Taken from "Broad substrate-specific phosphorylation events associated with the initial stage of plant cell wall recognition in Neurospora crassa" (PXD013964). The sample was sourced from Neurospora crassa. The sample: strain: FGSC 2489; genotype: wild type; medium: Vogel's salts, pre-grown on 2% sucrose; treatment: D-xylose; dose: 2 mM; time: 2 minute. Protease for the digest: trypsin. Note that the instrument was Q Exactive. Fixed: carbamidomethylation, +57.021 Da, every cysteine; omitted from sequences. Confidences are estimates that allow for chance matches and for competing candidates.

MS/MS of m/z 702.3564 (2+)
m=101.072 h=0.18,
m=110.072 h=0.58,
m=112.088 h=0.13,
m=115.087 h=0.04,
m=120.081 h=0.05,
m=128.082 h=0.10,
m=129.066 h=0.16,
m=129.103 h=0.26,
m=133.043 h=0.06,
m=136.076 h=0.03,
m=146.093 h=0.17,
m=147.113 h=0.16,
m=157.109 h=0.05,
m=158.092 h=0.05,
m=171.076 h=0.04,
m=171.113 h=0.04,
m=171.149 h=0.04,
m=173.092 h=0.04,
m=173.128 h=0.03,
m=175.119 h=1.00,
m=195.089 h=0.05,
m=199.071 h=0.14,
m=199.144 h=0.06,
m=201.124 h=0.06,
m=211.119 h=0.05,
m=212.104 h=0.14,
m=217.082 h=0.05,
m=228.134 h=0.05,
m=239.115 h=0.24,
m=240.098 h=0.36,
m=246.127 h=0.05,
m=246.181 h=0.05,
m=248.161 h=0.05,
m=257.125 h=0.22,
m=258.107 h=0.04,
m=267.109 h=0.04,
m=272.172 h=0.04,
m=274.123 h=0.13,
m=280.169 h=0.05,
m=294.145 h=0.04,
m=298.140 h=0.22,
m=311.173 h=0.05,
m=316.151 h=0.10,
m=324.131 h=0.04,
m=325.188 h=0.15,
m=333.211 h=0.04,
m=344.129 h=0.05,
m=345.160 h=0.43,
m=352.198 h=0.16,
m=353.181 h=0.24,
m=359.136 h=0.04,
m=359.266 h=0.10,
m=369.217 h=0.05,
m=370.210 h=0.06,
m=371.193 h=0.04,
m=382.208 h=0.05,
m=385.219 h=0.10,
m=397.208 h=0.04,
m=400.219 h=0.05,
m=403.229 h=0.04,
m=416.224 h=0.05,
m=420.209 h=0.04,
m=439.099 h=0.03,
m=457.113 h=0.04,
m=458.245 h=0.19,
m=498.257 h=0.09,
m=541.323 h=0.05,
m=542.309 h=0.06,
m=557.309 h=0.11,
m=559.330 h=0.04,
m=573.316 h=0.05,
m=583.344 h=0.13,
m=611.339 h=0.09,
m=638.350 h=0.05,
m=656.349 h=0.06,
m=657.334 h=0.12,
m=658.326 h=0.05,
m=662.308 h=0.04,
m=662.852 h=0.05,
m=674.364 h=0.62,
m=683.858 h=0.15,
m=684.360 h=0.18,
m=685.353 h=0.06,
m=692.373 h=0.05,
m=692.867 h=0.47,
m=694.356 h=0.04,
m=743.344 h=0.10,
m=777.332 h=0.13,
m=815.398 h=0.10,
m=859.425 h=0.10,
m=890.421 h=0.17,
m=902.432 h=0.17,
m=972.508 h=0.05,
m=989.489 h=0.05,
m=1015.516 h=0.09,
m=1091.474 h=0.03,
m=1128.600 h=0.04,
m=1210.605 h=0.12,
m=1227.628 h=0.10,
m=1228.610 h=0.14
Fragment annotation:
101.072 → immonium Q
129.103 → y1-H2O
147.113 → y1
199.071 → b2-H2O
217.082 → b2
248.161 → y2
298.140 → b3-H2O
316.151 → b3
397.208 → b4-H2O
420.209 → y4
662.308 → y6
777.332 → y7
890.421 → y8
989.489 → y9
Top candidate: ESVVVLDQNGDTK
Probability correct: 0.90
PTMs: none
Elemental formula: C58H98N16O24
Calculated mass: 1402.6940 Da
Share of listed intensity explained: 14%
Cleavages seen: 9 of 12
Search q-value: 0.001
Precursor neutral mass: 1402.698 Da